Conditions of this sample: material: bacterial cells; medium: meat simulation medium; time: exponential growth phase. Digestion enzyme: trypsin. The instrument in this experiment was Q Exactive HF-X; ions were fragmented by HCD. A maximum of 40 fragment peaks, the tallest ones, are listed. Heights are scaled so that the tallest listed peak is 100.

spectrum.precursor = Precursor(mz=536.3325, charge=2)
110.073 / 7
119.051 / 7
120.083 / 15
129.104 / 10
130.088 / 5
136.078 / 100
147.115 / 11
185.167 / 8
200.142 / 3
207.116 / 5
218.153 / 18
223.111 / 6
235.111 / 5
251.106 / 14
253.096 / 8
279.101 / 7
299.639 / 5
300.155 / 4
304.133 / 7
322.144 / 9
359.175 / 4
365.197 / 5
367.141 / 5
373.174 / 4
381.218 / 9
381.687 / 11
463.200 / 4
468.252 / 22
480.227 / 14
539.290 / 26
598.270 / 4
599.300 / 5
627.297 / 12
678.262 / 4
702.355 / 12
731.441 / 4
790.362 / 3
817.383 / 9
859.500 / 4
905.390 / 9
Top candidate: VIQSVVEGLK [0.85] or something unlisted [0.15]
Calculated monoisotopic mass: 1070.6336 Da
Error: +15.7 ppm
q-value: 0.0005
Species: Carnobacterium divergens
Assignments:
mz,ion
147.12,y1
185.17,a2
130.09,y1-NH3
859.50,y8
731.44,y7